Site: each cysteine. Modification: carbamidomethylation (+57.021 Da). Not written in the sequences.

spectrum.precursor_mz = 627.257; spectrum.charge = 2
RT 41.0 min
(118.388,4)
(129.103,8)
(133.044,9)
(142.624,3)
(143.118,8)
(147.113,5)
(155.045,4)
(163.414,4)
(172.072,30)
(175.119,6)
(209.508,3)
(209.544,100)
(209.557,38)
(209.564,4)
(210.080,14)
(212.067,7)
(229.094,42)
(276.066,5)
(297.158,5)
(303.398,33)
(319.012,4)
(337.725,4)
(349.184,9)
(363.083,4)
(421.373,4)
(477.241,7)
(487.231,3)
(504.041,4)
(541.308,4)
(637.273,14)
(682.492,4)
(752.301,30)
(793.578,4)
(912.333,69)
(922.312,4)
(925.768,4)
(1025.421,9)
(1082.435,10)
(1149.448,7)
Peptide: NGGICDCQSSR (prob. 0.99)
Mods: only the fixed ones
Theoretical neutral mass: 1252.4925 Da
Cleavages seen: 8 of 10
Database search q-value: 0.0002
Organism: Drosophila melanogaster
Residues the ladder does not order: N1-G2
Assignments: y1 (175.119) | y3 (349.184) | y4 (477.241) | y5 (637.273) | y6 (752.301) | y7 (912.333) | y8 (1025.421) | y9 (1082.435) | b2 (172.072) | b3 (229.094) | b2-NH3 (155.045) | b3-NH3 (212.067) | internal CD (276.066) | Imm-C(cam) (133.044)

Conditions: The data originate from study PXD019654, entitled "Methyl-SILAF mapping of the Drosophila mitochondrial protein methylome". Material from Drosophila melanogaster was analysed. Proteins were subjected to digestion with trypsin. Fragmentation | HCD.